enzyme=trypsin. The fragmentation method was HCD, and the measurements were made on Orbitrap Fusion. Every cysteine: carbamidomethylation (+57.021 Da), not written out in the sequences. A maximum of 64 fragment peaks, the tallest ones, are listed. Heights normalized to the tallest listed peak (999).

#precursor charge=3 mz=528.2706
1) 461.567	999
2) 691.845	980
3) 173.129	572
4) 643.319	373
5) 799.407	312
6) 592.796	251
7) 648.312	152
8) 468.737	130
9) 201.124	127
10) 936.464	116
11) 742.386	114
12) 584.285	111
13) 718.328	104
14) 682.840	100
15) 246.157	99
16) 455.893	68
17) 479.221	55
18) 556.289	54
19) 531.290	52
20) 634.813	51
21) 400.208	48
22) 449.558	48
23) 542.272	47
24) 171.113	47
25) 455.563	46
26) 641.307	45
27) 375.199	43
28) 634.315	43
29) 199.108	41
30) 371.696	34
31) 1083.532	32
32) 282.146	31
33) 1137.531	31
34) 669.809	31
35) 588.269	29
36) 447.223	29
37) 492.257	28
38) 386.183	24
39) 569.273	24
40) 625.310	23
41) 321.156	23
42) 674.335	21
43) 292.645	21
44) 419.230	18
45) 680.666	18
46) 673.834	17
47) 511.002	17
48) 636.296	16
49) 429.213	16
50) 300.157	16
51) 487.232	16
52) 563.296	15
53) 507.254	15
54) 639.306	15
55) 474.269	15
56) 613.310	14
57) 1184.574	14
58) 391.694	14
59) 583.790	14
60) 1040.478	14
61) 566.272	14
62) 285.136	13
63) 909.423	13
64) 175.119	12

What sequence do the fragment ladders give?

Precursor (3+) at m/z 528.2706: neutral mass 1581.790 Da.

y series, reading in from the C-terminus, initial value water plus a proton (19.018):
y1 175.119: +156.101 = R
y2 246.157: +71.038 = A
y3 375.199: +129.042 = E
y4 474.269: +99.070 = V
y5 531.290: +57.021 = G
y7 742.386: +211.096 = maybe N + P; order not shown
y8 799.407: +57.021 = G
y9 936.464: +137.057 = H
y10 1083.532: +147.068 = F
y11 1184.574: +101.042 = T
MH+ exceeds the last y ion by 398.22, corresponding to an unassigned stretch

Together the steps give <398.22>TFHG<211.096>GVEAR, with each open stretch written as its mass.

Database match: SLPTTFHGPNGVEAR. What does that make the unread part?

The gap of 398.22 is SLPT, calculated 398.217.
The gap of 211.096 is PN, calculated 211.096.
Its calculated mass is 1581.790 Da, and the precursor gives 1581.790.

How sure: 0.99
Ion assignments: 171.11 -> int. PT-CO, 173.13 -> a2, 175.12 -> y1, 199.11 -> int. PT, 201.12 -> b2, 246.16 -> y2, 282.15 -> int. PTT-H2O, 285.14 -> int. FH, 300.16 -> int. PTT, 371.70 -> y7++, 375.20 -> y3, 386.18 -> int. TFH, 391.69 -> y8-NH3++, 400.21 -> y8++, 429.21 -> y12+++, 447.22 -> int. PTTF, 461.57 -> y13+++, 468.74 -> y9++, 474.27 -> y4, 487.23 -> int. TTFH, 531.29 -> y5, 542.27 -> y10++, 583.79 -> y11-H2O++, 584.29 -> y11-NH3++, 592.80 -> y11++, 634.32 -> y12-H2O++, 634.81 -> y12-H2O++ isotope, 641.31 -> int. PTTFHG, 643.32 -> y12++, 682.84 -> y13-H2O++, 691.85 -> y13++, 742.39 -> y7, 799.41 -> y8, 936.46 -> y9, 1083.53 -> y10, 1184.57 -> y11